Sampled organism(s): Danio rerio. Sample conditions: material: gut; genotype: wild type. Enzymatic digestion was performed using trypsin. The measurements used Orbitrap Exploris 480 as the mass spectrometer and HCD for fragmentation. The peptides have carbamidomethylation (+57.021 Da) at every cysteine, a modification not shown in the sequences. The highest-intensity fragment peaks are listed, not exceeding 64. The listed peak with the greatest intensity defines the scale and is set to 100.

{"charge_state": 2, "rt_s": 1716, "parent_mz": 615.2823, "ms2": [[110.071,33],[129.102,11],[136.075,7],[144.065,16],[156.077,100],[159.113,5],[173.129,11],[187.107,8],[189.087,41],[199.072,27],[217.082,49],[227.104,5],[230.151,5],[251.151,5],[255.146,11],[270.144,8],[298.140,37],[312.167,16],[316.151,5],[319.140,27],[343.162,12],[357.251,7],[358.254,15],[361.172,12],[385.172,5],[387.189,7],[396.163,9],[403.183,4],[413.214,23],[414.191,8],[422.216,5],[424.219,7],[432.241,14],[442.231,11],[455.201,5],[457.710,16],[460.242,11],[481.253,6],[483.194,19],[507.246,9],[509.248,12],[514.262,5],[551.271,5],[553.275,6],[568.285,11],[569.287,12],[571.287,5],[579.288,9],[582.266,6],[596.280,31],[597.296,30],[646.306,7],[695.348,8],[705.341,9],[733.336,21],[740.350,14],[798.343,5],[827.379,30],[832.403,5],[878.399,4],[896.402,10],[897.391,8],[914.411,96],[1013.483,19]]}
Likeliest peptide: DTVSSGNHIHY
Certainty: firm
Other candidates: n/a
Mods: none; Molecular formula: C52H76N16O19; Calculated mass: 1228.5473 Da; Mass error: +2.3 ppm; Bond coverage: 7 of 10
Marked peaks: 914.41 = y8; 217.08 = b2; 189.09 = a2; 298.14 = b3-H2O; 110.07 = Imm-H; 827.38 = y7; 199.07 = b2-H2O; 319.14 = y2; 1013.48 = y9; 457.71 = y8++; 740.35 = y6; 569.29 = y4; 896.40 = y8-H2O; 507.25 = y9++; 396.16 = int. SGNH; 897.39 = y8-NH3; 187.11 = int. VS; 414.19 = y7++; 136.08 = Imm-Y; 316.15 = b3; 159.11 = int. VS-CO; 422.22 = int. GNHI; 385.17 = b4-H2O; 798.34 = b8; 251.15 = int. HI; 551.27 = y4-H2O; 403.18 = b4